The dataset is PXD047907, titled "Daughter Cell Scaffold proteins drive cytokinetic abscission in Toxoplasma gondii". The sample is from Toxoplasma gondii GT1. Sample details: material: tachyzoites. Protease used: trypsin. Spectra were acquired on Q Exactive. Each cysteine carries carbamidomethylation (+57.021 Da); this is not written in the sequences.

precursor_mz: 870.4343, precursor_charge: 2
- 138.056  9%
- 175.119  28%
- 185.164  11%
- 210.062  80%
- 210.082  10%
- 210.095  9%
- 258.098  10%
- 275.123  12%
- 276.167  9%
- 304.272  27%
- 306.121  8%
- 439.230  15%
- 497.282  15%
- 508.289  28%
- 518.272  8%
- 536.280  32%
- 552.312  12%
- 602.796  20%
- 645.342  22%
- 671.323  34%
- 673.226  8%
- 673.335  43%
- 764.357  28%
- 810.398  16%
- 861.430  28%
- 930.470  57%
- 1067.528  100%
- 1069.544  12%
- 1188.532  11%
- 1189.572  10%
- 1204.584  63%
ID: IVGEHHHSQYIYTR - very strong
Formula: C78H114N24O22
Error: +0.1 ppm
Explained intensity: 73%
Taxon: Toxoplasma gondii
Measured neutral mass: 1738.854 Da
Stretches of unproven order: I1-V2, G3-E4, S8-Y10
Peak identities: 1067.528 = y8+, 1204.584 = y9+, 930.470 = y7+, 673.335 = b6+, 671.323 = y10++, 536.280 = b5+, 175.119 = y1+, 508.289 = a5+, 764.357 = y12++, 861.430 = p-H2O++, 645.342 = a6+, 602.796 = y9++, 810.398 = b7+, 439.230 = y3+, 275.123 = internal-HH, 552.312 = y4+, 185.164 = a2+, 276.167 = y2+, 518.272 = b5-H2O+